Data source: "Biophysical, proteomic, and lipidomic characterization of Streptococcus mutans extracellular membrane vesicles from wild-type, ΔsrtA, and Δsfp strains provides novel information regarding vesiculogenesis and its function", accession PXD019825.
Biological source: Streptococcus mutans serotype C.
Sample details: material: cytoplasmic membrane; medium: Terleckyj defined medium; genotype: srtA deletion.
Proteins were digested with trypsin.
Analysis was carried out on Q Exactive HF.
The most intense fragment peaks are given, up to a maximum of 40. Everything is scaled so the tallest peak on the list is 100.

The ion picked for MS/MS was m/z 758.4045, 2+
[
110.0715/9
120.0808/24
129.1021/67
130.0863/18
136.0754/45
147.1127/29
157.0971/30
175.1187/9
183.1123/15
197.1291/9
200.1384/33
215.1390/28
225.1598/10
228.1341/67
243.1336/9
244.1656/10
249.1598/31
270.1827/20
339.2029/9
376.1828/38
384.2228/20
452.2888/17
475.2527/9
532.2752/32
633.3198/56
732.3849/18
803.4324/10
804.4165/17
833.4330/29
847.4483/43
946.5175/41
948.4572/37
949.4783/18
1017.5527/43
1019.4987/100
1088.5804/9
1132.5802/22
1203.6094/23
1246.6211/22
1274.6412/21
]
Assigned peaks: y_1 (147.11); y_3 (376.18); y_4 (475.25); y_5 (532.28); y_6 (633.32); y_7 (732.38); y_8 (833.43); y_9 (948.46); y_10 (1019.50); y_11 (1132.58); y_12 (1246.62); b_2 (157.10); b_3 (270.18); b_4 (384.22); y_1-17 (130.09); a_2 (129.10); int(LN-28) (200.14); int(LN) (228.13)
Likeliest peptide: GVLNIADTVTGVNDK (prob. 99%)
PTMs: none
Theoretical neutral mass: 1514.7940 Da
Protein match: PDZ domain-containing protein (IGS65_005330, A0AAX1K0X9)
Species: Streptococcus mutans
Neutral mass: 1514.794 Da